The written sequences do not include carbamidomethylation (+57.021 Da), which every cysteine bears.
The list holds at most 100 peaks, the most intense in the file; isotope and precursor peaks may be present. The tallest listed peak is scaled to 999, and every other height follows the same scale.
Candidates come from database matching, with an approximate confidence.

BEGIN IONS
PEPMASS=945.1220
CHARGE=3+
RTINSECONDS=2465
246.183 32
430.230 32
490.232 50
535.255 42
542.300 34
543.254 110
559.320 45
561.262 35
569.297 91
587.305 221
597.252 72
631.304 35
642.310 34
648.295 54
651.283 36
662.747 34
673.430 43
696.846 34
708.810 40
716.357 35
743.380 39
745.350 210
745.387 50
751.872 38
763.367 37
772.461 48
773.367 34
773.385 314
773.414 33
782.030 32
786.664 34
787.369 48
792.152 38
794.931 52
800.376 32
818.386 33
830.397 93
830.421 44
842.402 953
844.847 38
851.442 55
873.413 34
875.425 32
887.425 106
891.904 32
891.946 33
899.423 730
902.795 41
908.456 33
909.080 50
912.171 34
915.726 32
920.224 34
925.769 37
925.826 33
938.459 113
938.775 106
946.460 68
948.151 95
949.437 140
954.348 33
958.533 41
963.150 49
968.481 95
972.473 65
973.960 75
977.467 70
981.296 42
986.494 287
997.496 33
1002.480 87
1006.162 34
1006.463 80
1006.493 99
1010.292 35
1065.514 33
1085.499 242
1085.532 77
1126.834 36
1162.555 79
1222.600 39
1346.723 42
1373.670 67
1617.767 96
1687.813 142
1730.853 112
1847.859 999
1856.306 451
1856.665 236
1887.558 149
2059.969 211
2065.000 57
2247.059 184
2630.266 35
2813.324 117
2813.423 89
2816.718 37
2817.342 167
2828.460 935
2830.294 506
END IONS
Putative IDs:
1. GSSELLWGGVPQYSSSLWGPPSAEDAR: 0.90
Error: +3.1 ppm | Explained intensity: 46% | Source protein: Trinucleotide repeat-containing gene 6C protein (Tnrc6c, Q3UHC0) | Position in protein: 1642-1668 | Organism: Mus musculus | Observed mass: 2832.344 Da | Stretches of unproven order: G1-L6, P11-L17, E24-R27
Fragment ions:
1847.86	y17
842.40	y8
899.42	y9
773.39	b7
986.49	b10
1085.50	y10
587.31	b6
745.35	y7
2247.06	y21
1730.85	b17-H2O
543.25	y10++
887.43	b9
1617.77	b16-H2O
968.48	b10-H2O
830.40	b8
569.30	b6-H2O
1002.48	y19++
973.96	y18++
597.25	int. PPSAED
648.30	y6
490.23	y4
745.39	a7
561.26	y5
542.30	int. ELLW

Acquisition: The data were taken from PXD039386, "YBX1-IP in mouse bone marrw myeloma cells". Sample organism: Mus musculus. Conditions of this sample: material: bone marrow myeloma cells; treatment: immunoprecipitation with anti-YBX1 antibody; extract: YBX1 immunoprecipitate, in-gel trypsin digest. Enzyme: trypsin. Acquisition: CID on Q Exactive HF.